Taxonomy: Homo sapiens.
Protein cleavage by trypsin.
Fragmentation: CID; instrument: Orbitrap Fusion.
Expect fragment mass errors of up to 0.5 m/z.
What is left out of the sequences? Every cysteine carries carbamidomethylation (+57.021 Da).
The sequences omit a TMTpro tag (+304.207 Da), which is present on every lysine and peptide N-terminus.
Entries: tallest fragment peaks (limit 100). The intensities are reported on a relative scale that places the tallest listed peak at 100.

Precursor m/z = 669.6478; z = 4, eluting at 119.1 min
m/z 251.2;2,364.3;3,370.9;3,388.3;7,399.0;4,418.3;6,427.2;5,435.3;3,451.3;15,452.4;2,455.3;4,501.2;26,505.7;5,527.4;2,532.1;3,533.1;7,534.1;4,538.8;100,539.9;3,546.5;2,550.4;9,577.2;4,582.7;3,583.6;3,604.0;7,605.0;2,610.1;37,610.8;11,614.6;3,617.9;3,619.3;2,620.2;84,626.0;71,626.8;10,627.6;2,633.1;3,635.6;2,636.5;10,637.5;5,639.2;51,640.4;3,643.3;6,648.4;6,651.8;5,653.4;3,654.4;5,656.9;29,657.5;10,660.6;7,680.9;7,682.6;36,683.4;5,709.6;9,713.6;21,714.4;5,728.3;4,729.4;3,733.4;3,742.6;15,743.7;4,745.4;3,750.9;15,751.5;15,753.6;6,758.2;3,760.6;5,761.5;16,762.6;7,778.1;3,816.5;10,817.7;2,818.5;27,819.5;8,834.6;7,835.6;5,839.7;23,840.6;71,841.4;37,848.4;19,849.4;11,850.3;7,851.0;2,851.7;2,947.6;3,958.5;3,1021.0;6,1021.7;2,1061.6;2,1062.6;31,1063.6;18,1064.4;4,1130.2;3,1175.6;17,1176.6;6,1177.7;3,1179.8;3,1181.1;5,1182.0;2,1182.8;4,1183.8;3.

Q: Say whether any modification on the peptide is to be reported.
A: The answer is no.

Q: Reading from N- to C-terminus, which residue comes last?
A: Lysine, written K.

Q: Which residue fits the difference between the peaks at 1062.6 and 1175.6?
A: gap=113.0; residue=leucine or isoleucine (L/I); residue mass=113.1

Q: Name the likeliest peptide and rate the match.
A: ISMPDVDLHLKGPNVK - high

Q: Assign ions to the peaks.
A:
* 418.3 = b1
* 451.3 = y1
* 452.4 = y1 iso1
* 501.2 = y8³⁺
* 538.8 = y9³⁺
* 550.4 = y2
* 610.1 = y11³⁺
* 620.2 = b11³⁺
* 626.0 = y6²⁺
* 636.5 = b3
* 637.5 = b3 iso1
* 639.2 = b12³⁺
* 656.9 = b9²⁺
* 682.6 = y7²⁺
* 709.6 = b14³⁺
* 713.6 = b10²⁺
* 733.4 = b4
* 742.6 = b15³⁺ or y8-NH3²⁺
* 750.9 = y8²⁺
* 761.5 = y4
* 762.6 = y4 iso1
* 818.5 = y5
* 819.5 = y5 iso1
* 848.4 = b5
* 849.4 = b5 iso1
* 947.6 = b6
* 1062.6 = b7
* 1175.6 = b8
* 1176.6 = b8 iso1

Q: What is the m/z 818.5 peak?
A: That's y5 at m/z 818.5, in other words the last 5 residues (GPNVK), charge 1+.

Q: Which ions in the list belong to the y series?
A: y1, y2, y4, y5, y6, y7, y8, y9 and y11.

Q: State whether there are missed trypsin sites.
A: 1: after K11.

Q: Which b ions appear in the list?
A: b1, b3, b4, b5, b6, b7, b8, b9, b10, b11, b12 and b14.